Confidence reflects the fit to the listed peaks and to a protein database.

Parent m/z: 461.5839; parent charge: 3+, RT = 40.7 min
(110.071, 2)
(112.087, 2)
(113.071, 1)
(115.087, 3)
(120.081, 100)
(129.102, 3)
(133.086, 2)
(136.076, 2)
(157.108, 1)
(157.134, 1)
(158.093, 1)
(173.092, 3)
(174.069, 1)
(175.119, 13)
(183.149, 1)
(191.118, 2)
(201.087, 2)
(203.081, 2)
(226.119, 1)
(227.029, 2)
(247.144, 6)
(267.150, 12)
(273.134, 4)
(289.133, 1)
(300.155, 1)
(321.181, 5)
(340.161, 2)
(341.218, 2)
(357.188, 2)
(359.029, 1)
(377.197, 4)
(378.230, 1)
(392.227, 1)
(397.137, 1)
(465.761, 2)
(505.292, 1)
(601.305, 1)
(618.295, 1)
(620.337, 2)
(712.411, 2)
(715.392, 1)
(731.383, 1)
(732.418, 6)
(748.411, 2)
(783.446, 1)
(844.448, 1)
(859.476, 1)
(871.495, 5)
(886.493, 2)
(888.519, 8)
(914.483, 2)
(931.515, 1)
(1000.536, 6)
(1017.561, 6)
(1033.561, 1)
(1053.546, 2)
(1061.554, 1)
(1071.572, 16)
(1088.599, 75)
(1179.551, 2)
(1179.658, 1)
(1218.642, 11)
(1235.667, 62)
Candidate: FFAERLNKAMR, probability 99%
Modifications: none | Theoretical neutral mass: 1381.7289 Da | Precursor error: +0.7 ppm | Explained intensity: 81% | Backbone bonds with an ion: 8 of 10 | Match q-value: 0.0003 | From protein: Annexin A11 (ANXA11, P50995) | Residues: 435-445 | Species: Homo sapiens | Order not shown by the fragments: L6-N7, A9-M10
Peak identities: 175.119: y1, 377.197: y3, 505.292: y4, 732.418: y6, 888.519: y7, 1017.561: y8, 1088.599: y9, 1235.667: y10, 157.108: y1-H2O, 158.093: y1-NH3, 289.133: y2-NH3, 715.392: y6-NH3, 871.495: y7-NH3, 1000.536: y8-NH3, 1071.572: y9-NH3, 1218.642: y10-NH3, 267.150: a2, 173.092: int(AE-CO), 201.087: int(AE), 357.188: int(AER), 112.087: R-NH3 immonium, 120.081: F immonium

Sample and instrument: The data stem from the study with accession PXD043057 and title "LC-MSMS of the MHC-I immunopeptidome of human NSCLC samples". The material is from Homo sapiens. Sample conditions: material: lung tumor tissue; clinical group: non-small cell lung carcinoma; extract: MHC class I immunoprecipitation (W6/32), eluted peptides. No digest: the peptides were measured without adding a protease. The peptides were measured on orbitrap.